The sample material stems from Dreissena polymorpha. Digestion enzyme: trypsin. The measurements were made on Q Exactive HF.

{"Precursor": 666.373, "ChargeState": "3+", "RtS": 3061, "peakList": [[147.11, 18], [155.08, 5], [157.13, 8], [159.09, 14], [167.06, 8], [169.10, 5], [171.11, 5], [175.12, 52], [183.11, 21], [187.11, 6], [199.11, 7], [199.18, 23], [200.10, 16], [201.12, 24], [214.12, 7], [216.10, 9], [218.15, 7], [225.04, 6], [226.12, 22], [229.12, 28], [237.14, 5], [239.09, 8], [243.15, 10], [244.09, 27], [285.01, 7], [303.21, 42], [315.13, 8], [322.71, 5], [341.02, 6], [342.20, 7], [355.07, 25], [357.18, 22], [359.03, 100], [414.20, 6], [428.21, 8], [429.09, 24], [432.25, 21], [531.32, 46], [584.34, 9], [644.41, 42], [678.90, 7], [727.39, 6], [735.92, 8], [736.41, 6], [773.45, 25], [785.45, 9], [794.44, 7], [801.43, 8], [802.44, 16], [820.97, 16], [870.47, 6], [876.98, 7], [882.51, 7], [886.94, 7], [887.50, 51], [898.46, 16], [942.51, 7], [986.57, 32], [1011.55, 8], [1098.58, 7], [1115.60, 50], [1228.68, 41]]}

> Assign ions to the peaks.
175.12 = y1 | 887.50 = y7 | 1115.60 = y9 | 531.32 = y4 | 644.41 = y5 | 303.21 = y2 | 1228.68 = y10 | 986.57 = y8 | 229.12 = b2 | 244.09 = int(DQ) | 773.45 = y6 | 201.12 = a2 | 357.18 = b3 | 432.25 = y3 | 200.10 = int(QA) | 820.97 = y14 2+ | 243.15 = int(NK) | 216.10 = int(DQ-CO) | 785.45 = y13 2+ | 735.92 = y12 2+ | 428.21 = b4 | 1011.55 = b9 | 315.13 = int(DQA) | 342.20 = int(LEV) | 1098.58 = y9-NH3 | 942.51 = y16 2+ | 882.51 = b8 | 214.12 = int(VN) | 678.90 = y11 2+ | 870.47 = y7-NH3 | 414.20 = int(DQAV) | 727.39 = y12-NH3 2+ | 322.71 = y5 2+ | 171.11 = int(AV)

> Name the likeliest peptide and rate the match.
LDQAVNKLEVNELVEKR
Confidence: 99%

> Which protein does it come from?
Uncharacterized protein (DPMN_184433, A0A9D4I7D7), residues 206 to 222; it is shared, with other genes numbering 1.

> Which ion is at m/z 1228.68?
Identity of m/z 1228.68: y10 - the last 10 residues (LEVNELVEKR), charge 1+.

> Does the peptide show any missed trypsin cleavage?
Uncut after K7 and K16; total 2.